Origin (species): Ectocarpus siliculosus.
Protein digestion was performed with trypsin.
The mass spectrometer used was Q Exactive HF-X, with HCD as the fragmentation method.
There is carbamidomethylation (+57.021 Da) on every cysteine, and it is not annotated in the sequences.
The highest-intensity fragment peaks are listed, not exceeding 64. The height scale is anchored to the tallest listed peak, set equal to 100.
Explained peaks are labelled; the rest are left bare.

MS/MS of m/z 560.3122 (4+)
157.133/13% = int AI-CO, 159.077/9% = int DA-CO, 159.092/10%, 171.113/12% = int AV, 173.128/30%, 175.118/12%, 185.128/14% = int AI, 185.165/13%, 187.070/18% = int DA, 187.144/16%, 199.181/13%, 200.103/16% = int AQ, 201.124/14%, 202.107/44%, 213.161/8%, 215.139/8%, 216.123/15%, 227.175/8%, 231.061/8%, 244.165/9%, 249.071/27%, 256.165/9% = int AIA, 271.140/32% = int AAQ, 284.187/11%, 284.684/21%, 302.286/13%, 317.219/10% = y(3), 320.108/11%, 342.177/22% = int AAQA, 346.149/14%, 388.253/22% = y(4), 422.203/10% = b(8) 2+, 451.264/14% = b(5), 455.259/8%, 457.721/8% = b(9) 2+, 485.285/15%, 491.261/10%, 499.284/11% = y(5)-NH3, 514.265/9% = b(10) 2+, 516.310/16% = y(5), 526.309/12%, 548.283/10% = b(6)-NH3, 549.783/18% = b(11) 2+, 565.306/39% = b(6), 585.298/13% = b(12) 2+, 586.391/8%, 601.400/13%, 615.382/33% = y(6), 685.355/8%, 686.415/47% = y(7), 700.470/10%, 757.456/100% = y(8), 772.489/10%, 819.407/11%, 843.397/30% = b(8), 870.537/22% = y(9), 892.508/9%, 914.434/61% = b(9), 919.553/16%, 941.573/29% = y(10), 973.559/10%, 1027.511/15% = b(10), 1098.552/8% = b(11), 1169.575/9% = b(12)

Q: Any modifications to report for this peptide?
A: The answer is no.

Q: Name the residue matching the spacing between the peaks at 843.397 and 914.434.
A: Difference 71.037, in line with alanine (A) (residue mass 71.037).

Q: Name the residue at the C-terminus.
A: K = lysine.

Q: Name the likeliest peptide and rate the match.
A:
#1 KGPPANYDAIAAQAIAAVQAGLK (confident)